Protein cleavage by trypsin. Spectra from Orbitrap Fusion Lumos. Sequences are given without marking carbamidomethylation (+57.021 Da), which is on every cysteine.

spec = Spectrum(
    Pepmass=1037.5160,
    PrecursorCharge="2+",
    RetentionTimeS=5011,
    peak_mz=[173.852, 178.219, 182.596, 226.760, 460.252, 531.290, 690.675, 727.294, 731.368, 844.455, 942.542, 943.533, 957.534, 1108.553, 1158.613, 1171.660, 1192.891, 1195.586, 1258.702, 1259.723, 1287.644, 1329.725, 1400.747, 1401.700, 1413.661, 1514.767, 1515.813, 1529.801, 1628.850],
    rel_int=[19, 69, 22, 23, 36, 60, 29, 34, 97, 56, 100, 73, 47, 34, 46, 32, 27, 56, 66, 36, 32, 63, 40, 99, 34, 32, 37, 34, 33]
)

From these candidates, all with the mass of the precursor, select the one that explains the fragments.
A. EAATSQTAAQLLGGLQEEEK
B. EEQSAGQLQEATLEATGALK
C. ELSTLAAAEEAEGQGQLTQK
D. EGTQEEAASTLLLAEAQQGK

Option D. Series b and y, matched ions: 0 for A, 2 for B, 0 for C and 10 for D.

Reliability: confident
Labelled peaks: 460.252 -> y4 | 531.290 -> y5 | 727.294 -> b7-H2O | 731.368 -> y7 | 844.455 -> y8 | 957.534 -> y9 | 1171.660 -> y11 | 1258.702 -> y12 | 1329.725 -> y13 | 1400.747 -> y14 | 1529.801 -> y15